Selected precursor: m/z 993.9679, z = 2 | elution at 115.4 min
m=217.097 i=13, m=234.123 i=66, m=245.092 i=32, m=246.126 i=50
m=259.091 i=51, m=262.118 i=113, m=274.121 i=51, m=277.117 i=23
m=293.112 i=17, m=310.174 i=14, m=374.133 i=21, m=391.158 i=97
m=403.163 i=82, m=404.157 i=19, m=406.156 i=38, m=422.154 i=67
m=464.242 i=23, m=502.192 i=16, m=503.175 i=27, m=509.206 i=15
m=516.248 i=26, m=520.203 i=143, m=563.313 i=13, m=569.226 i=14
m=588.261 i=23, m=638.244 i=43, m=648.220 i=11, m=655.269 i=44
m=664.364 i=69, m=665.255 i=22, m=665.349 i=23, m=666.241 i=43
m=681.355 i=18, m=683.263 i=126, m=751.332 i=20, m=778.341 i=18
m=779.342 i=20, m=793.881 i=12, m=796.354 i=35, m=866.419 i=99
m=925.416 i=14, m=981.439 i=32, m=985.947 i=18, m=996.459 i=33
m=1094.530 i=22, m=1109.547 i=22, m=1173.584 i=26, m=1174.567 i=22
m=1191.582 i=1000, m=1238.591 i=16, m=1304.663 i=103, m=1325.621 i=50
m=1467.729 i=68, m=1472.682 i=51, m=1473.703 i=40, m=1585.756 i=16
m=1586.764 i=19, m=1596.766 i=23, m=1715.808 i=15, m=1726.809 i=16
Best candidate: NFEEYIPLDSDTVSTTR
Confidence: 0.99
Modified residues: none
Elemental formula: C86H131N21O33
Calculated monoisotopic mass: 1985.9218 Da
Matched intensity: 76%
Cleavages seen: 11 of 16
From protein: DNA mismatch repair protein Msh6 (MSH6, P52701)
Measured neutral mass: 1985.921 Da
Fragment annotation:
m=217.097 i=13 = none, m=234.123 i=66 = a2, m=245.092 i=32 = b2-NH3, m=246.126 i=50 = none
m=259.091 i=51 = internal EE, m=262.118 i=113 = b2, m=274.121 i=51 = none, m=277.117 i=23 = internal FE
m=293.112 i=17 = internal EY, m=310.174 i=14 = none, m=374.133 i=21 = b3-NH3, m=391.158 i=97 = b3
m=403.163 i=82 = none, m=404.157 i=19 = none, m=406.156 i=38 = none, m=422.154 i=67 = internal EEY
m=464.242 i=23 = y4, m=502.192 i=16 = b4-H2O, m=503.175 i=27 = b4-NH3, m=509.206 i=15 = none
m=516.248 i=26 = none, m=520.203 i=143 = b4, m=563.313 i=13 = y5, m=569.226 i=14 = internal FEEY
m=588.261 i=23 = none, m=638.244 i=43 = none, m=648.220 i=11 = none, m=655.269 i=44 = a5
m=664.364 i=69 = y6, m=665.255 i=22 = b5-H2O, m=665.349 i=23 = none, m=666.241 i=43 = b5-NH3
m=681.355 i=18 = none, m=683.263 i=126 = b5, m=751.332 i=20 = none, m=778.341 i=18 = b6-H2O
m=779.342 i=20 = none, m=793.881 i=12 = none, m=796.354 i=35 = b6, m=866.419 i=99 = y8
m=925.416 i=14 = none, m=981.439 i=32 = y9, m=985.947 i=18 = none, m=996.459 i=33 = none
m=1094.530 i=22 = y10, m=1109.547 i=22 = none, m=1173.584 i=26 = y11-H2O, m=1174.567 i=22 = y11-NH3
m=1191.582 i=1000 = y11, m=1238.591 i=16 = none, m=1304.663 i=103 = y12, m=1325.621 i=50 = none
m=1467.729 i=68 = y13, m=1472.682 i=51 = none, m=1473.703 i=40 = none, m=1585.756 i=16 = none
m=1586.764 i=19 = none, m=1596.766 i=23 = y14, m=1715.808 i=15 = none, m=1726.809 i=16 = none

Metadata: Organism: Homo sapiens. Conditions of this sample: strain: K562; treatment: none (nuclear proteome); extract: nuclear extract, FASP digest; method: label-free, SAX fractionation; fraction: SAX pH 3. The data were collected using HCD fragmentation.